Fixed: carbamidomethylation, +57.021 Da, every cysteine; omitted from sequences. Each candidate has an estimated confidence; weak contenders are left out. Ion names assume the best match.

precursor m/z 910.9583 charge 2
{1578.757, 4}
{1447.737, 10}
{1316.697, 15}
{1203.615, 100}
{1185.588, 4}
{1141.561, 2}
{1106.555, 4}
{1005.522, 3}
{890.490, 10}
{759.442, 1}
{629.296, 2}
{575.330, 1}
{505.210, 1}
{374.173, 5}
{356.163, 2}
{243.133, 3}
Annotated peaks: 575.330 (y_4), 759.442 (y_6 +AL), 890.490 (y_7 +M), 1005.522 (y_8 +D), 1106.555 (y_9 +T), 1203.615 (y_10 +P), 1316.697 (y_11 +L), 1447.737 (y_12 +M), 1578.757 (y_13 +M), 243.133 (b_2 +EL), 374.173 (b_3 +M), 505.210 (b_4 +M), 1185.588 (y_10-H2O), 356.163 (b_3-H2O), 629.296 (int. PTDMAL)
Possible identities:
1) ELMMLPTDMALLWTR (confident)
PTMs: none
Calculated mass: 1819.9035 Da
Precursor mass error: -0.8 ppm
Share of listed intensity explained: 99%
Cleavages seen: 9 of 14
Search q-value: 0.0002
Source protein: Cytochrome c peroxidase, mitochondrial (PPAR00522_LOCUS15961, A0A7S0V7B4)
Residues: 316-330
Measured neutral mass: 1819.902 Da

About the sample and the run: Species of origin: Polytomella sp. SAG 198.80. Conditions of this sample: strain: SAG 198.80; material: cells; medium: HBP medium with butyrate (1 gC/L); time: exponential growth phase. The protease used was trypsin. Instrument used: Q Exactive HF.